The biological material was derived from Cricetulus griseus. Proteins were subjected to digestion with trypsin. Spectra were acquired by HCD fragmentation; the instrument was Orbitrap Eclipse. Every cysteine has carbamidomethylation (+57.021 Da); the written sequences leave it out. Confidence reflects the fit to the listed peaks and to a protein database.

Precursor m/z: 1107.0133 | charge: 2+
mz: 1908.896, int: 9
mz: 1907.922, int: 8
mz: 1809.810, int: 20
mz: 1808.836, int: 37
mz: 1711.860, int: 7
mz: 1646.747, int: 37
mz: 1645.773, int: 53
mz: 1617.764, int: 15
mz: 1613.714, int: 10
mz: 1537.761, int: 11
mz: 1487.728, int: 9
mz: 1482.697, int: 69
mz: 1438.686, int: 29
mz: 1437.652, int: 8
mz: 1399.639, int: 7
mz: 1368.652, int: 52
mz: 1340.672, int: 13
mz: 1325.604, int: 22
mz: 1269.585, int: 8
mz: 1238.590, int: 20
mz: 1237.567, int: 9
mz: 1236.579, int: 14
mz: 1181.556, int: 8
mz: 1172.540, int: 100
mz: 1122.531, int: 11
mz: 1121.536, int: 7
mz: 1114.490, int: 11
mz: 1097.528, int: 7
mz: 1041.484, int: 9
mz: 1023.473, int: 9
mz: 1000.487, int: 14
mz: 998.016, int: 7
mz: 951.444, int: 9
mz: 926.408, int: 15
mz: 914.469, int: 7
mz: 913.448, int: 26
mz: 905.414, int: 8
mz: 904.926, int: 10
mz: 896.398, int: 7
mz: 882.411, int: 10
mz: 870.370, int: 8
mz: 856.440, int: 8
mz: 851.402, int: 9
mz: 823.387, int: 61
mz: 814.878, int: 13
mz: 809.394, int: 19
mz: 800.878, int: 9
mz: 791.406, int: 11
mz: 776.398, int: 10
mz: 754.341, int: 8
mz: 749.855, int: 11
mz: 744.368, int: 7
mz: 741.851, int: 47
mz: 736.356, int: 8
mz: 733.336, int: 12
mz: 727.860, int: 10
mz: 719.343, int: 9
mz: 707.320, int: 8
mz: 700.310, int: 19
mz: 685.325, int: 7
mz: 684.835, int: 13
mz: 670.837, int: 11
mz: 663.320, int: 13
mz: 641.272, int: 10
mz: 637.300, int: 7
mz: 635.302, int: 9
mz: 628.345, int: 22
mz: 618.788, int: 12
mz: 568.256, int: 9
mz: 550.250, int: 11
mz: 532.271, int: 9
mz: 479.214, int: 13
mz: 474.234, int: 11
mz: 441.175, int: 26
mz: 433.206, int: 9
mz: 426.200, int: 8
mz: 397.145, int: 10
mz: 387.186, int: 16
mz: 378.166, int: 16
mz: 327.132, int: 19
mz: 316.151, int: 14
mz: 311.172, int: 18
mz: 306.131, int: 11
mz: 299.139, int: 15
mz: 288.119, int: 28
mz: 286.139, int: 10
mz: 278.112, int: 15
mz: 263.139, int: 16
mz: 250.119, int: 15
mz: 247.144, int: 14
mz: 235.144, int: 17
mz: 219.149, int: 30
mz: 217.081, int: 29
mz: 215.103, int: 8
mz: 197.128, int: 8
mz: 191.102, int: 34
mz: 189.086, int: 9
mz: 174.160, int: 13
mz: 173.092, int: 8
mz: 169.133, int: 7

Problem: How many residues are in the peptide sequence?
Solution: 20 residues long.

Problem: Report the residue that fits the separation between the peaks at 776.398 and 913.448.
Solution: Between the peaks lies a gap of 137.050, matching histidine (H), for which the residue mass is 137.059.

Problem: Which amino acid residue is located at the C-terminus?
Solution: Alanine [A].

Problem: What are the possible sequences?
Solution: FVDGLMIHSGDPVNYYVDTA, 99%

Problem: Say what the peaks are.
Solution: 169.13 -> internal PV-CO | 173.09 -> y2-H2O | 189.09 -> internal DT-CO | 191.10 -> y2 | 197.13 -> internal PV | 215.10 -> internal VD | 217.08 -> internal DT | 219.15 -> a2 | 235.14 -> internal YV-CO | 247.14 -> b2 | 250.12 -> internal NY-CO | 263.14 -> internal YV | 278.11 -> internal NY | 286.14 -> internal DGL | 288.12 -> y3-H2O | 299.14 -> internal YY-CO | 306.13 -> y3 | 311.17 -> internal PVN | 316.15 -> internal VDT | 327.13 -> internal YY | 378.17 -> internal YVD | 387.19 -> y4-H2O | 397.15 -> internal HSGD | 426.20 -> internal YYV | 441.18 -> internal NYY | 474.23 -> internal PVNY | 479.21 -> internal YVDT | 532.27 -> b5 | 550.25 -> y5-H2O | 568.26 -> y5 | 635.30 -> b12++ | 637.30 -> internal PVNYY | 663.32 -> b6 | 684.84 -> b13++ | 733.34 -> b14-NH3++ | 741.85 -> b14++ | 776.40 -> b7 | 814.88 -> b15-NH3++ | 823.39 -> b15++ | 896.40 -> b16-NH3++ | 904.93 -> b16++ | 913.45 -> b8 | 926.41 -> y8-H2O | 1000.49 -> b9 | 1023.47 -> y9-H2O | 1041.48 -> y9 | 1172.54 -> b11 | 1269.59 -> b12 | 1340.67 -> a13 | 1368.65 -> b13 | 1437.65 -> y13 | 1482.70 -> b14 | 1617.76 -> a15 | 1645.77 -> b15 | 1808.84 -> b16 | 1907.92 -> b17